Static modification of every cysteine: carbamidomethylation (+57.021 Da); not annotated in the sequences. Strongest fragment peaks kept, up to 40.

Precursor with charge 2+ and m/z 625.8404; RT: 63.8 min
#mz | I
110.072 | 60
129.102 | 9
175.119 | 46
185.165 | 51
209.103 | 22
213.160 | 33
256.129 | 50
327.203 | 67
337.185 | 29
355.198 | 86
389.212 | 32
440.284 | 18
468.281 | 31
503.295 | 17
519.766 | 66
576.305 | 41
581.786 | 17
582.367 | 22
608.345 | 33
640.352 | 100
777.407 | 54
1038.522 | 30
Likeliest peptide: VLNFHHNTLR
Est. probability: 99%
Close rivals: none
Formula: C56H87N19O14
Theoretical neutral mass: 1249.6680 Da
Error: -1.4 ppm
Share of listed intensity explained: 65%
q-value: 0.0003
Protein: Glutamate synthase, large subunit (PP_1060, Q88NZ3)
Position in protein: 454-463
Protein's organism: Pseudomonas putida
Neutral mass: 1249.666 Da
Stretches of unproven order: N7-L9
Peaks accounted for: 110.072 imm. H; 175.119 y1; 185.165 a2; 213.160 b2; 327.203 b3; 389.212 y6^2+; 503.295 y4; 519.766 y8^2+; 576.305 y9^2+; 640.352 y5; 777.407 y6; 1038.522 y8

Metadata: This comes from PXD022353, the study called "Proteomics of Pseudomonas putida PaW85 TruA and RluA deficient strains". Sampled organism(s): Pseudomonas putida KT2440. Proteolytic enzyme: trypsin. The mass spectrometer was LTQ Orbitrap XL.